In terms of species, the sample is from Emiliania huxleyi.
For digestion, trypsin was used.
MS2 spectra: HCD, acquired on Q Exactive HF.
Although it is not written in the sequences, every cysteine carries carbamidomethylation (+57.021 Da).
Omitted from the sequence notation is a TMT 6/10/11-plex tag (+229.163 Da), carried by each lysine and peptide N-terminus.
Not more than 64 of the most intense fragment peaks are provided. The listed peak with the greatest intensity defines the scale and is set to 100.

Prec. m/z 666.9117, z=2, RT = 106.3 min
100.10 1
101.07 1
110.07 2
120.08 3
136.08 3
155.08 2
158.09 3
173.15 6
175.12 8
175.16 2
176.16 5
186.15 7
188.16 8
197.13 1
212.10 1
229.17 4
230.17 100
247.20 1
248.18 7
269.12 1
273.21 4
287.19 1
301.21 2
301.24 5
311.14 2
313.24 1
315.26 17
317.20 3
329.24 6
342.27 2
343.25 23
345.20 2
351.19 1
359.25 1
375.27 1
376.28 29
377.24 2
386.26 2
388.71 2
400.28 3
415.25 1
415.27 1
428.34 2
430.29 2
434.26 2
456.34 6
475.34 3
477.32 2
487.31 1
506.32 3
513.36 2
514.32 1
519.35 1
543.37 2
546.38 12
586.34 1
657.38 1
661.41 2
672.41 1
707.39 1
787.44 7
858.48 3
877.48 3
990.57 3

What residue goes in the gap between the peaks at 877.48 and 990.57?
The gap is 113.09, which matches leucine or isoleucine (L/I), residue mass 113.08.

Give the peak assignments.
y1	376.28
y2	475.34
y3	546.38
y4	661.41
y6	877.48
y7	990.57
b1	343.25
b2	456.34
b3	543.37
b4	672.41
b5	787.44
b6	858.48
y1-NH3	359.25
a1	315.26
a2	428.34
tag ion	230.17

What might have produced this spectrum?
IISEDAVK - 99%

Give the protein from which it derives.
Serine/threonine-protein phosphatase (EMIHUDRAFT_423224, R1DQM2), residues 23 to 30 (shared; other genes: 1).

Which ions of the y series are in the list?
y1, y2, y3, y4, y6 and y7.